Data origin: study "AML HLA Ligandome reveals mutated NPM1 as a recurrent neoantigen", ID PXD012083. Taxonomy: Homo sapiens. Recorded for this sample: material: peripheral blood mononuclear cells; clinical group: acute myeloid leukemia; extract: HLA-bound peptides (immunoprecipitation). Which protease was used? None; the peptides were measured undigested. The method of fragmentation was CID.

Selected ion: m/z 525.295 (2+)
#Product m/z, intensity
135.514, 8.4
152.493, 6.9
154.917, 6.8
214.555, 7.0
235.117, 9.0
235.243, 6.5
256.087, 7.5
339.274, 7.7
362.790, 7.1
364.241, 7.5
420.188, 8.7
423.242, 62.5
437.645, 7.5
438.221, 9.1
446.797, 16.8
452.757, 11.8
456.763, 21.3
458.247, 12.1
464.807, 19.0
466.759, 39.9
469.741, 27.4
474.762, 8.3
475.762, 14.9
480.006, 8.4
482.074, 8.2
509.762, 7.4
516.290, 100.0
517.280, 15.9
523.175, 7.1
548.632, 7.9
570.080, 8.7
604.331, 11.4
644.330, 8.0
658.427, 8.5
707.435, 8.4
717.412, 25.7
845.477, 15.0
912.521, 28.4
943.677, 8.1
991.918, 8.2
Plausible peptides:
1. HPRGGVIQSV | 90%
Elemental formula: C45H76N16O13
Matched intensity: 53%
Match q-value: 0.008
Neutral mass: 1048.575 Da
Residues whose order the peaks leave open: R3-V6
Assigned peaks:
y9 912.521
y9²⁺ 456.763
b2 235.117
b6 604.331
b7 717.412
b8 845.477
b8²⁺ 423.242
b9²⁺ 466.759
b9-NH3²⁺ 458.247
precursor-H2O²⁺ 516.290